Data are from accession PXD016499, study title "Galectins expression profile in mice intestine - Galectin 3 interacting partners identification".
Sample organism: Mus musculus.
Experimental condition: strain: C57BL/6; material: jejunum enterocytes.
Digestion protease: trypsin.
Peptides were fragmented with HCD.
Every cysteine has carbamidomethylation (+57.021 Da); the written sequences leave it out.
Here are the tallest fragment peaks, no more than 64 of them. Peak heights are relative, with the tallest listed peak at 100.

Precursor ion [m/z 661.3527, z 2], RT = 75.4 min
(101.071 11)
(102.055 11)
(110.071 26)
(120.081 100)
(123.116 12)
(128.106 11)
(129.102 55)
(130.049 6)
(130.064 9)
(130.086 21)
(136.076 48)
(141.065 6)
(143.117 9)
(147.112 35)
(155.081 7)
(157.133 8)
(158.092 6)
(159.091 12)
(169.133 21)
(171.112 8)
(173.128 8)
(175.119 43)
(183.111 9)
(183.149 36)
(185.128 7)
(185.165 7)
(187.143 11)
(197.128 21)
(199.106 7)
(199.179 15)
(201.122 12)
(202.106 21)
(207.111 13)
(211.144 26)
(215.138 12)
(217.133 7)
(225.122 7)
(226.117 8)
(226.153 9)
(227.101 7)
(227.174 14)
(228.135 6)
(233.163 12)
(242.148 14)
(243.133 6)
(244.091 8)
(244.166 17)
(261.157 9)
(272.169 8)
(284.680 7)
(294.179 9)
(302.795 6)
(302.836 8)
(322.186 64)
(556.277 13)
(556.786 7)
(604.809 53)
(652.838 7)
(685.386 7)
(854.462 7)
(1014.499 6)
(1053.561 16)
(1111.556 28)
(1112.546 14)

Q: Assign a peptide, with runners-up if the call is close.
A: LPPCTIFQAFK
Confidence: 99%
Other possibilities: none in contention

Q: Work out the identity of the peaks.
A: 120.081 [immonium F], 129.102 [y1-H2O], 604.809 [y10++], 183.149 [a2], 147.112 [y1], 1111.556 [y9], 211.144 [b2], 130.086 [y1-NH3], 556.277 [y9++], 101.071 [immonium Q], 294.179 [y2], 854.462 [y7], 652.838 [precursor-NH3++], 1014.499 [y8]

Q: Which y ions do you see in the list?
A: y1, y2, y7, y8, y9 and y10.